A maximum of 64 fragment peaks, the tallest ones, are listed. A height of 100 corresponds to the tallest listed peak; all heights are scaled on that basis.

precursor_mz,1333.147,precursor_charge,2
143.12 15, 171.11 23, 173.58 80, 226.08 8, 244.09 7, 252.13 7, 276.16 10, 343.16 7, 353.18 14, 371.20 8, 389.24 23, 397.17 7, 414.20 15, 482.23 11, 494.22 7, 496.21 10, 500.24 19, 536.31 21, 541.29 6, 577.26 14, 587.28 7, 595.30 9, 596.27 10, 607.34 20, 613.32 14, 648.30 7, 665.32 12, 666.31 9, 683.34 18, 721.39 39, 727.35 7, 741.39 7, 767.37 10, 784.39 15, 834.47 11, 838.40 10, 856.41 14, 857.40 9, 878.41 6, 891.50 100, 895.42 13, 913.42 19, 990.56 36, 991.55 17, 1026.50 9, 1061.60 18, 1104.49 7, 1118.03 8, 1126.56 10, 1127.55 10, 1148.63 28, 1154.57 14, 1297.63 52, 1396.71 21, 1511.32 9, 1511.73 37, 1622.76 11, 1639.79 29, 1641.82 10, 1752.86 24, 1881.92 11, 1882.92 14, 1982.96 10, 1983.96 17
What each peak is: y2 = 276.16 | y3 = 389.24 | y4 = 536.31 | y5 = 607.34 | y6 = 721.39 | y7 = 834.47 | y8 = 891.50 | y9 = 990.56 | y10 = 1061.60 | y11 = 1148.63 | y12 = 1297.63 | y13 = 1396.71 | y14 = 1511.73 | y15 = 1639.79 | y16 = 1752.86 | y17 = 1881.92 | y18 = 1982.96 | y21++ = 1126.56 | b2 = 171.11 | b4 = 414.20 | b7 = 683.34 | b8 = 784.39 | b9 = 913.42 | b11 = 1154.57 | y15-NH3 = 1622.76 | y21-NH3++ = 1118.03 | b4-NH3 = 397.17 | b5-NH3 = 494.22 | b7-H2O = 665.32 | b7-NH3 = 666.31 | b8-NH3 = 767.37 | b9-H2O = 895.42 | a2 = 143.12 | int. EN-H2O = 226.08 | int. EN = 244.09 | int. EIQ-H2O = 353.18 | int. EIQ = 371.20 | int. PTATE = 500.24 | int. PTATEI = 613.32 | y17 13C = 1882.92 | y18 13C = 1983.96
Putative IDs:
#1 AVENPTATEIQDVC[Methylthio]SAVGLNAFLEK (prob. 99%)
Modified residues: methylthio (MMTS) blocking on C14 | Formula: C114H185N29O40S2 | Calculated monoisotopic mass: 2664.2775 Da | Intensity explained: 74% | Cleavages seen: 19 of 24 | Neutral mass: 2664.279 Da

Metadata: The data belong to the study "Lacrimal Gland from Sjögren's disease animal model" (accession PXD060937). The origin of the sample is Mus musculus. Lacrimal glands lysed in 8 M urea buffer, sonicated; 200 µg protein digested with trypsin/Lys-C on S-Trap; nanoLC (C18, 120 min gradient) on Orbitrap Fusion, DDA top-20 HCD, label-free quantitation. Sample details: material: lacrimal gland; strain: BALB/c; health: healthy control; time: 38 weeks of age; extract: urea lysate, S-Trap tryptic digest. Digestion protease: trypsin. Spectra from Orbitrap Fusion ETD, fragmentation method HCD.